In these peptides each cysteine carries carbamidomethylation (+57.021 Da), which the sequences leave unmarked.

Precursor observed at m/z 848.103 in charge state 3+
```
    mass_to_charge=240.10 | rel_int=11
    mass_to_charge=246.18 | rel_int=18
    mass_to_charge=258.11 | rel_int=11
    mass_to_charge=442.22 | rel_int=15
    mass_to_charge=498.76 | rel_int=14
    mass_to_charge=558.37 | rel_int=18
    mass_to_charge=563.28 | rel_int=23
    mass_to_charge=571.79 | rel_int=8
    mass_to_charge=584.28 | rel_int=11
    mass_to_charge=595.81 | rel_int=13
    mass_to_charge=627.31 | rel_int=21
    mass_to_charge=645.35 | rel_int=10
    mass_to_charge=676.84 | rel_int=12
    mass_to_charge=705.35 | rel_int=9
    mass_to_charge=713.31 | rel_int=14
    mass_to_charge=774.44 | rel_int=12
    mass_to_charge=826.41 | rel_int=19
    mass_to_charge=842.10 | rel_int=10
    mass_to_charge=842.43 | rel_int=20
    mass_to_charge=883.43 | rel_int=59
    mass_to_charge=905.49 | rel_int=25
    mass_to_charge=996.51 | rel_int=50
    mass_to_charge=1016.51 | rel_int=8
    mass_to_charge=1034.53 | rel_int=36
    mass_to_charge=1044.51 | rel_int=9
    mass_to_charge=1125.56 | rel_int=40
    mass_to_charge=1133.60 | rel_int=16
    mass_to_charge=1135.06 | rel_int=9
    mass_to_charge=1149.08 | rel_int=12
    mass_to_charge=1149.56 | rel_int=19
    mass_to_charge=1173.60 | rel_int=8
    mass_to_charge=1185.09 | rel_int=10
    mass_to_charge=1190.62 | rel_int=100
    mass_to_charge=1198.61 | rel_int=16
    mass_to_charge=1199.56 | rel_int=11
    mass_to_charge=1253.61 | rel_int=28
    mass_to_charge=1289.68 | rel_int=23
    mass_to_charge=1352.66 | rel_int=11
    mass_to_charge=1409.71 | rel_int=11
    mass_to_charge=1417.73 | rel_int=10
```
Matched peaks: y2 +VK 246.18; y5 +RGV 558.37; y7 +TD 774.44; y8 +M 905.49; y9 +E 1034.53; y10 +V 1133.60; y11 +G 1190.62; y11++ 595.81; y12 +V 1289.68; y12++ 645.35; y13 +Q 1417.73; b5 584.28; b6 +E 713.31; b7 +L 826.41; b8 +G 883.43; b8++ 442.22; b9 +L 996.51; b9++ 498.76; b10 +E 1125.56; b10++ 563.28; b11 +Q 1253.61; b11++ 627.31; b12 +V 1352.66; b12++ 676.84; b13 +G 1409.71; b13++ 705.35; b21++ 1149.08; b22++ +V 1198.61; y9-H2O 1016.51; y11-NH3 1173.60; y22-NH3++ 1185.09; prec-H2O+++ 842.10; prec-NH3+++ 842.43; internal-EQ-H2O 240.10; internal-EQ 258.11
Match: RPNTDELGLEQVGVEMTDRGVVK [0.99]
PTMs: none; Calculated mass: 2541.2857 Da; Intensity explained: 93%; Cleavages seen: 15 of 22; Protein match: Dihydrolipoyl dehydrogenase (BATR1942_05075, A0ABM5LVS4); Residues: 276-298; Taxon: Bacillus atrophaeus; Residues the ladder does not order: R1-D5, T17-D18, R19-V21

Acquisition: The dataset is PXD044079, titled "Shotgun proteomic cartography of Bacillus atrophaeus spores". Sample organism: Bacillus atrophaeus ATCC 9372. Conditions of this sample: strain: ATCC 9372; material: spores; extract: SDS-PAGE single band, trypsin digest. Digestion of the proteins employed trypsin. The data come from Q Exactive HF.